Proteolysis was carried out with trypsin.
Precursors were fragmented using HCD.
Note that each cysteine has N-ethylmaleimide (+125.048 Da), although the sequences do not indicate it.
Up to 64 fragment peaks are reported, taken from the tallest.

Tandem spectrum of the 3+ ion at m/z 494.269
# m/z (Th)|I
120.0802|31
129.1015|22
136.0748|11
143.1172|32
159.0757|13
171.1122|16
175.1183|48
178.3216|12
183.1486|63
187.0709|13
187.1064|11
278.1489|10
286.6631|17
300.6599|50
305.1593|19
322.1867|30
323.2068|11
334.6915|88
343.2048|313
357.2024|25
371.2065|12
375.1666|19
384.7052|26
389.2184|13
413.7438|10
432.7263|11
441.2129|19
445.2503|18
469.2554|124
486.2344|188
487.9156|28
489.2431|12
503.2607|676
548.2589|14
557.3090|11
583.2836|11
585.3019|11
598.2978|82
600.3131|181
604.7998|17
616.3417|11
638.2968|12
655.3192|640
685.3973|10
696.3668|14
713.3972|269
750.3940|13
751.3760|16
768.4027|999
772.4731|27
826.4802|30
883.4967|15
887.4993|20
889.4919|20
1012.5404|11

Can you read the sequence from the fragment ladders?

The 3+ precursor at m/z 494.269 corresponds to a neutral mass of 1479.785 Da.

y ladder, read from the C-terminal end, beginning with water plus a proton (19.018):
y1 175.1183: +156.1005 = R
y2 322.1867: +147.0684 = F
y3 469.2554: +147.0687 = F
y4 598.2978: +129.0424 = E
y5 655.3192: +57.0214 = G
y6 768.4027: +113.0835 = L/I
Delta mass, final y ion to intact peptide (MH+): 712.39 = a stretch that the mass alone does not identify

b ladder (N-terminus first), start = proton (1.007):
b ion 389.2184: +388.2111 = a stretch that the mass alone does not identify
b ion 503.2607: +114.0423 = N
b ion 600.3131: +97.0524 = P
b ion 713.3972: +113.0841 = L/I
b ion 826.4802: +113.0830 = L/I
b ion 883.4967: +57.0165 = G
b ion 1012.5404: +129.0437 = E
Gap from the last b ion to MH+ - H2O: 450.24 = a stretch that the mass alone does not identify

What the steps support is <gap 388.2111>NPLLGEFFR; they leave the rest open. Read L as L or I.

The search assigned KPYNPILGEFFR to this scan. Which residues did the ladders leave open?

KPY accounts for the 388.2111 gap (calc. 388.211).
The whole peptide comes to 1479.787 Da, against 1479.785 measured.

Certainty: very strong, 99%
Matched peaks: Imm-F (120.0802) | Imm-Y (136.0748) | int. LG-CO (143.1172) | int. GE-CO (159.0757) | int. LG (171.1122) | y1 (175.1183) | int. GE (187.0709) | b5(2+) (300.6599) | y2-NH3 (305.1593) | y2 (322.1867) | b6(2+) (357.2024) | b3-H2O (371.2065) | int. PYN (375.1666) | y6(2+) (384.7052) | b3 (389.2184) | b7(2+) (413.7438) | y3 (469.2554) | b4-NH3 (486.2344) | b4 (503.2607) | b5-NH3 (583.2836) | int. PYNPI (585.3019) | y4 (598.2978) | b5 (600.3131) | y5-NH3 (638.2968) | y5 (655.3192) | a6 (685.3973) | b6-NH3 (696.3668) | b6 (713.3972) | y6-H2O (750.3940) | y6-NH3 (751.3760) | y6 (768.4027) | b7 (826.4802) | b8 (883.4967) | b9 (1012.5404)